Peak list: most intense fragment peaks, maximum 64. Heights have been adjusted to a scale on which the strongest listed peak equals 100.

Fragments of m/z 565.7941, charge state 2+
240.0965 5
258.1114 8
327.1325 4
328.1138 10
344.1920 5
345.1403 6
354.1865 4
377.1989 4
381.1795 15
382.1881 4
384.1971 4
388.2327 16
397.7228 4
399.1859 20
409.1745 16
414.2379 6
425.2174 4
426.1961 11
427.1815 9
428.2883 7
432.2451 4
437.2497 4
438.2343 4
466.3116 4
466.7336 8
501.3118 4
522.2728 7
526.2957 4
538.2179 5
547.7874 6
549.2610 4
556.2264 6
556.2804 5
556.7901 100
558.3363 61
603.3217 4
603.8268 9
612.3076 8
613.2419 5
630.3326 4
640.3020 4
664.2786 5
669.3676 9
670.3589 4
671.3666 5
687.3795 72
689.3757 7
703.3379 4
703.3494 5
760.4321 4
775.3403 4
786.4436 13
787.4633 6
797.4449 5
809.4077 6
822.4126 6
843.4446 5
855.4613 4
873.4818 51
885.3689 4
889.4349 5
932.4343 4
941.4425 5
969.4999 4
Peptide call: QESVEGLVNR, very strong, 99%
Modifications: none
Elemental formula: C46H79N15O18
Calculated mass: 1129.5728 Da
Precursor error: +0.8 ppm
Share of listed intensity explained: 62%
Bond coverage: 6 of 9
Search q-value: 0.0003
From protein: Trigger factor (tig, A0A5C6KD54)
Location: 411-420
Protein's organism: Phocaeicola dorei
Neutral mass: 1129.574 Da
Residues whose order the peaks leave open: Q1-E2, V8-R10
Peak labels:
b2-H2O: 240.0965
b2: 258.1114
b3-H2O: 327.1325
b3-NH3: 328.1138
y6 2+: 344.1920
b3: 345.1403
y3: 388.2327
b4-H2O: 426.1961
b4-NH3: 427.1815
y8 2+: 437.2497
y4: 501.3118
b5-NH3: 556.2264
parent-H2O 2+: 556.7901
y5: 558.3363
b6-NH3: 613.2419
y6-H2O: 669.3676
y6-NH3: 670.3589
y6: 687.3795
y7: 786.4436
y8-H2O: 855.4613
y8: 873.4818

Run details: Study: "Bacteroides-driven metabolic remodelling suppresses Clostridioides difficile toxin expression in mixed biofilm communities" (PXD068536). The sample originates from Phocaeicola dorei CL02T00C15. Experimental condition: strain: CL02T00C15; medium: SAB+ broth. Proteins were subjected to digestion with trypsin. The data come from timsTOF Pro.